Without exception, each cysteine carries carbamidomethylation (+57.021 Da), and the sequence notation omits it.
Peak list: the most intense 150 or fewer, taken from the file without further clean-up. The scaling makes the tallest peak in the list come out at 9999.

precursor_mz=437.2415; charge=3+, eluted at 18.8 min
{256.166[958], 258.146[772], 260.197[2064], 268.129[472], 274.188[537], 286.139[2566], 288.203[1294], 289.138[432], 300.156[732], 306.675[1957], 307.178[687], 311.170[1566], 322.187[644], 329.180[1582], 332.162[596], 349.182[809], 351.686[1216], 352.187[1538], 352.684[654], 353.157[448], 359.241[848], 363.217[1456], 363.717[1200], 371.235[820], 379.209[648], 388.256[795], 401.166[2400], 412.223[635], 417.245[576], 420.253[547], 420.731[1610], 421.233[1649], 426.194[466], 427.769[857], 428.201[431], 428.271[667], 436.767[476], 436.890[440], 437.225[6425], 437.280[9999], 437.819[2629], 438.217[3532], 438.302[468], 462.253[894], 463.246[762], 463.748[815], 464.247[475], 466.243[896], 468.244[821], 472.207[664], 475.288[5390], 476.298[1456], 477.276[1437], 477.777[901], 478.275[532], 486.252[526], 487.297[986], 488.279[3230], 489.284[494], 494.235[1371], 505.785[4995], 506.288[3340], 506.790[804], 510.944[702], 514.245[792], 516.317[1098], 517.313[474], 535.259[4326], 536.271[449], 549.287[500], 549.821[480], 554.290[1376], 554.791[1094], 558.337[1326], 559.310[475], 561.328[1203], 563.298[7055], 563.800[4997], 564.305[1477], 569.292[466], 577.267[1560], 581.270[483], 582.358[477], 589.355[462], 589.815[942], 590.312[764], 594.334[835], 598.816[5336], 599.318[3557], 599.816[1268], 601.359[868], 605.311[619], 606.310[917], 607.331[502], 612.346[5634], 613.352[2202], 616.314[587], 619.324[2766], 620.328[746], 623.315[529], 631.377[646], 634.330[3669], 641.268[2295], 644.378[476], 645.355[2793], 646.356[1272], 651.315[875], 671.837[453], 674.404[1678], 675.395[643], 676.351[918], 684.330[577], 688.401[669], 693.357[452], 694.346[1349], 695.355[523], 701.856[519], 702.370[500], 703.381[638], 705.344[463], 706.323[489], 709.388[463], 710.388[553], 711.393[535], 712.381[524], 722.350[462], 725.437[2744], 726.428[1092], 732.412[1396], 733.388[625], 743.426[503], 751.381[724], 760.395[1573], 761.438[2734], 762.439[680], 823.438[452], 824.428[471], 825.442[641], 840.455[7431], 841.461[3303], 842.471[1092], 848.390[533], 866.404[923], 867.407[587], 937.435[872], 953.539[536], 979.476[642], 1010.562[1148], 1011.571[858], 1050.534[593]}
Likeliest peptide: LADGLDLHSQIK (0.99)
Molecular formula: C57H96N16O19; Calculated mass: 1308.7038 Da; Backbone bonds with an ion: 10 of 11; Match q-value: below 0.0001; Measured neutral mass: 1308.703 Da
Fragment matches:
mz,ion
260.20,y2+
286.14,DGL internal
300.16,b3+
306.68,y5++
307.18,y5++ iso1
311.17,SQI-H2O internal
329.18,SQI internal
353.16,HSQ internal
363.22,y6++
363.72,y6++ iso1
371.24,y3-NH3+
388.26,y3+
401.17,DGLD internal
412.22,y7-NH3++
420.73,y7++
421.23,y7++ iso1
466.24,LHSQ internal
475.29,y4+
477.28,y8++
477.78,y8++ iso1
478.28,y8++ iso2
505.79,y9++
506.29,y9++ iso1
506.79,y9++ iso2
554.29,y10-H2O++
554.79,y10-H2O++ iso1
563.30,y10++
563.80,y10++ iso1
564.31,y10++ iso2
589.82,y11-H2O++
590.31,y11-H2O++ iso1
594.33,y5-H2O+
598.82,y11++
599.32,y11++ iso1
599.82,y11++ iso2
612.35,y5+
613.35,y5+ iso1
725.44,y6+
823.44,y7-NH3+
840.46,y7+
841.46,y7+ iso1
842.47,y7+ iso2
953.54,y8+
1010.56,y9+
1011.57,y9+ iso1
1050.53,b10+

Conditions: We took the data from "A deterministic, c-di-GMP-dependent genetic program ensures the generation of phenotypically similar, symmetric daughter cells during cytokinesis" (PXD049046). The sample derives from Myxococcus xanthus. Proteins were cut into peptides with trypsin. These are HCD spectra acquired on Orbitrap Exploris 480.